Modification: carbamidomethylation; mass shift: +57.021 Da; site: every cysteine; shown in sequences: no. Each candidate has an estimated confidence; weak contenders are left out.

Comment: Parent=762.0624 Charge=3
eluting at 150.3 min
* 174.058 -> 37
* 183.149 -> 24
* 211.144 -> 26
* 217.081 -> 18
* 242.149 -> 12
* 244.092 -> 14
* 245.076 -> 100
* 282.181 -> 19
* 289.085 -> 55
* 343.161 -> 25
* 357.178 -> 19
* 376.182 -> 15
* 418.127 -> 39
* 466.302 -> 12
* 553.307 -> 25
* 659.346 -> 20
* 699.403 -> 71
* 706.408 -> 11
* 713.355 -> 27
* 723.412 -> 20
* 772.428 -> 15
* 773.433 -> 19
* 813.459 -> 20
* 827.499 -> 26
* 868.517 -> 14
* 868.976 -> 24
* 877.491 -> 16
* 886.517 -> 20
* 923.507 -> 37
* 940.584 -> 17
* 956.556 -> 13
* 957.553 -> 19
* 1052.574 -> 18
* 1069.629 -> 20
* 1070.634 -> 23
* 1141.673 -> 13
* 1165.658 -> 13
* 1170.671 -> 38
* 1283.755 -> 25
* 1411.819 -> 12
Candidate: [+42.0106]-MDELQDVQLTEIKPLLNDK
Certainty: 0.99
Modified residues: acetylation on the N-terminus; Mass error: -0.6 ppm; Share of listed intensity explained: 69%; Protein: Protein NDRG3 (Ndrg3, Q9QYF9); Residues: 1-19; Species: Mus musculus; Residues whose order the peaks leave open: D6-V7, P14-L16, N17-K19
Peaks accounted for: b1 174.058, internal-PL-28 183.149, internal-PL 211.144, internal-DE-28 217.081, internal-LQ 242.149, internal-QD 244.092, internal-DE 245.076, b2 289.085, internal-QDV 343.161, internal-LQD 357.178, y3 376.182, b3 418.127, y6 699.403, y12^2 706.408, y14^2 813.459, y7 827.499, y15-17^2 868.976, y15^2 877.491, y8 940.584, y9 1069.629, y9 13C 1070.634, y10 1170.671, y11 1283.755, y12 1411.819

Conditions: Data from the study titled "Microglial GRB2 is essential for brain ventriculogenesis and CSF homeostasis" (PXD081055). In terms of species, the sample is from Mus musculus. Whole brain lysed in RIPA, reduced, alkylated, chloroform/methanol precipitated, LysC/trypsin digested, C18 desalted; nanoLC (nanoACQUITY C18, 180 min gradient) on Q Exactive Plus, data-dependent top-20 HCD, label-free quantification. Sample conditions: material: whole brain; genotype: wild type (Grb2 fl/fl control). The peptides come from proteins digested with trypsin. The mass spectrometer used was Q Exactive Plus, with HCD as the fragmentation method.